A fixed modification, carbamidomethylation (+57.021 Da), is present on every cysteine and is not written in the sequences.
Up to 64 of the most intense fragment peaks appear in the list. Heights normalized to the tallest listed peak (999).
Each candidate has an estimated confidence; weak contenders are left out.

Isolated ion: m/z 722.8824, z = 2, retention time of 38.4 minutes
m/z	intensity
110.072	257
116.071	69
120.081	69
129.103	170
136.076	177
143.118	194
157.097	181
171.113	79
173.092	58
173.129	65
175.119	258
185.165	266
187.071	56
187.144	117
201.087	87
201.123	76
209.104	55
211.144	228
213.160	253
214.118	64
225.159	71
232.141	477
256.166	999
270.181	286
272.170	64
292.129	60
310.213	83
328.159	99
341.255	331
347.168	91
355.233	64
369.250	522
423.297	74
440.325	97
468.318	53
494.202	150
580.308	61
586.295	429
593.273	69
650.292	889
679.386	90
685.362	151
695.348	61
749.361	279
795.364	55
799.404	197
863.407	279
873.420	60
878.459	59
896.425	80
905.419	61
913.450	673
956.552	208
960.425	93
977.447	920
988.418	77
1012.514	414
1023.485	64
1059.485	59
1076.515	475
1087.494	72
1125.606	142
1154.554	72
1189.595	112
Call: VGVLVNNVGVM(ox)DGR
P(correct): 0.99
Molecular formula: C60H105N19O20S
Monoisotopic mass: 1443.7504 Da
Protein match: Short-chain dehydrogenase/reductase (FRAAL6318, Q0RC86)
Residues: 66-79
Ions assigned:
110.072	257	?
116.071	69	?
120.081	69	?
129.103	170	a2
136.076	177	?
143.118	194	?
157.097	181	b2
171.113	79	?
173.092	58	?
173.129	65	?
175.119	258	y1
185.165	266	int(VL-CO)
187.071	56	?
187.144	117	?
201.087	87	?
201.123	76	?
209.104	55	?
211.144	228	?
213.160	253	int(VL)
214.118	64	int(VN)
225.159	71	?
232.141	477	y2
256.166	999	b3
270.181	286	int(GVL)
272.170	64	?
292.129	60	?
310.213	83	?
328.159	99	int(VNN)
341.255	331	a4
347.168	91	y3
355.233	64	?
369.250	522	b4
423.297	74	?
440.325	97	a5
468.318	53	b5
494.202	150	y4
580.308	61	?
586.295	429	y11-H2O++
593.273	69	y5
650.292	889	y6
679.386	90	?
685.362	151	y7-CH4SO
695.348	61	?
749.361	279	y7
795.364	55	?
799.404	197	y8-CH4SO
863.407	279	y8
873.420	60	?
878.459	59	?
896.425	80	?
905.419	61	?
913.450	673	y9-CH4SO
956.552	208	?
960.425	93	y9-NH3
977.447	920	y9
988.418	77	?
1012.514	414	y10-CH4SO
1023.485	64	?
1059.485	59	y10-NH3
1076.515	475	y10
1087.494	72	?
1125.606	142	y11-CH4SO
1154.554	72	?
1189.595	112	y11

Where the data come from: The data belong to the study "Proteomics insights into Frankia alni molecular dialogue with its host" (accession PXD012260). The sample is from Frankia alni ACN14a. Sample conditions: strain: ACN14a. Proteins were cut into peptides with trypsin. MS instrument: Q Exactive.